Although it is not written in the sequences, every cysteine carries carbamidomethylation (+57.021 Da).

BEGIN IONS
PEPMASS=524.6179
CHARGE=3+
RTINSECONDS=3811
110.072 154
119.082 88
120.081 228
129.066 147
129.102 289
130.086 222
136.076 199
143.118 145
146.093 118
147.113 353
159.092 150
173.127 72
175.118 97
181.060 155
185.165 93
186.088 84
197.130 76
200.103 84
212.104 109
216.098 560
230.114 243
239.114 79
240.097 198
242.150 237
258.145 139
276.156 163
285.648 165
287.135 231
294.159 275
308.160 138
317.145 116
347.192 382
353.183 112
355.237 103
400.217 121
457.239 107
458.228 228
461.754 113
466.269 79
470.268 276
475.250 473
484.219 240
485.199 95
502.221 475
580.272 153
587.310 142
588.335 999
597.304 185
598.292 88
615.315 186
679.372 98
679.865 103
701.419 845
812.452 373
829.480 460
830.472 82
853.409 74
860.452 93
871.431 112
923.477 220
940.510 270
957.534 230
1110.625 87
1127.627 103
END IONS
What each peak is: y1-H2O = 129.10, y1-NH3 = 130.09, y1 = 147.11, int. QG = 186.09, int. QA = 200.10, int. QT-H2O = 212.10, b2 = 216.10, int. QT = 230.11, int. IQ = 242.15, y2-H2O = 258.15, y2 = 276.16, int. TQG = 287.14, b3 = 317.15, y3 = 347.19, int. TQGI = 400.22, y4-H2O = 457.24, y4-NH3 = 458.23, y8-H2O 2+ = 470.27, y4 = 475.25, b5-H2O = 484.22, b5-NH3 = 485.20, b5 = 502.22, y5 = 588.34, b6-H2O = 597.30, b6 = 615.32, y6 = 701.42, y7-NH3 = 812.45, y7 = 829.48, b8-H2O = 853.41, b8 = 871.43, y8-NH3 = 940.51, y8 = 957.53, y10-NH3 = 1110.63
Leading candidate: SQTQGIQQLLQAEK
Assignment confidence: 0.99
Theoretical neutral mass: 1570.8315 Da
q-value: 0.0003
Protein's organism: Mus musculus
Observed mass: 1570.832 Da
Specificity: one end was not made by the enzyme
Residues the ladder does not order: S1-Q2, Q4-G5

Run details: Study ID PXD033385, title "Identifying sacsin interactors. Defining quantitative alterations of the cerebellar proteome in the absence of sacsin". Species in the dataset: Homo sapiens and Mus musculus. Sample conditions: strain: C57BL/6; material: cerebellum; genotype: Sacs knockout; extract: whole tissue lysate (8 M urea); method: Orbitrap Exploris 480. The proteins had been digested by trypsin. How were the ions fragmented? By HCD.